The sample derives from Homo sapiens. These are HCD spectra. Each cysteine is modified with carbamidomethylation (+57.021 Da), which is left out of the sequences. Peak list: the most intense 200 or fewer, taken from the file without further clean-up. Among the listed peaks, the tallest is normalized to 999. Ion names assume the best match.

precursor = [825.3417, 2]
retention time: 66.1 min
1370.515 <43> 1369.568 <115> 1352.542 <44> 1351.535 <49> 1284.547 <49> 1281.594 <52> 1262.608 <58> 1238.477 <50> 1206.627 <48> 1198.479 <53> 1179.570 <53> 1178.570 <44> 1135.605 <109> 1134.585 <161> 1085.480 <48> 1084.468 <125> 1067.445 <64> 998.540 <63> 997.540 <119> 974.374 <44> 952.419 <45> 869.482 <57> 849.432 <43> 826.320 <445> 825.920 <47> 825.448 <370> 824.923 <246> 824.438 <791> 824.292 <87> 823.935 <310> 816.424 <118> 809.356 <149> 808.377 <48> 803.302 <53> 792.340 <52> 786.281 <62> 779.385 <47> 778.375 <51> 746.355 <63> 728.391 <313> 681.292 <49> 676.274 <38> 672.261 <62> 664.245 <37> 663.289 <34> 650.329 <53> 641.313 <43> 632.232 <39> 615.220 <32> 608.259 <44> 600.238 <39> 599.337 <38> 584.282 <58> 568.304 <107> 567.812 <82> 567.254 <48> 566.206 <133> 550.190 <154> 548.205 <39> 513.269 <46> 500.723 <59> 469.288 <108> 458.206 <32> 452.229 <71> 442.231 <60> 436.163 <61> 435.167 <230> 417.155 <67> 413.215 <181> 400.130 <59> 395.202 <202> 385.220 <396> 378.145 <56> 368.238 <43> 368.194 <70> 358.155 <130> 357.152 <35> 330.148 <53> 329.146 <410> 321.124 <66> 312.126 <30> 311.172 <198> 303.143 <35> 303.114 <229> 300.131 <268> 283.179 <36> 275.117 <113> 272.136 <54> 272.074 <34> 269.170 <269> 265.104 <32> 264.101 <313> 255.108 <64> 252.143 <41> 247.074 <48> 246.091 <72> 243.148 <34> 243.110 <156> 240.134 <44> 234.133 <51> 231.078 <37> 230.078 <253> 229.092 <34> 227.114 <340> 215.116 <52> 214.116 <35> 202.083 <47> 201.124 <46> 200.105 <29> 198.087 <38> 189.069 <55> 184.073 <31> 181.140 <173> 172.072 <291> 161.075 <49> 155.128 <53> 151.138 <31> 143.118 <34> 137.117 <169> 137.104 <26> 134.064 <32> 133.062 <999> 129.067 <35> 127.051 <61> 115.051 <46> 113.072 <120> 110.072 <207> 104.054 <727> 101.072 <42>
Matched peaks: 133.062 y1 +N | 264.101 y2 +M | 321.124 y3 +G | 378.145 y4 +G | 435.167 y5 +G | 566.206 y6 +M | 115.051 b2 +GG | 172.072 b3 +G | 243.110 b4 +A | 300.131 b5 +G | 413.215 b6 +L | 584.282 b8 +GN | 1084.468 b13 | 246.091 y2-H2O | 247.074 y2-NH3 | 303.114 y3-H2O | 395.202 b6-H2O | 452.229 b7-H2O | 567.254 b8-NH3 | 681.292 b9-NH3 | 808.377 b10-H2O | 809.356 b10-NH3 | 952.419 b12-H2O | 1067.445 b13-NH3 | 1198.479 b14-NH3 | 1369.568 b17-NH3 | 215.116 a4 | 272.136 a5 | 385.220 a6 | 357.152 internal NNQ | 101.072 imm. Q | 104.054 imm. M | 134.064 y1 isotope | 265.104 y2 isotope | 1085.480 b13 isotope
Sequences that fit: {"GGGAGLGNNQGSNMGGGMN": "99%"}
Chemical formula: C61H100N24O26S2 | Error: +0.4 ppm | Explained intensity: 38% | Bond coverage: 12 of 18 | Measured neutral mass: 1648.669 Da | Stretches of unproven order: G7-N8, N9-N13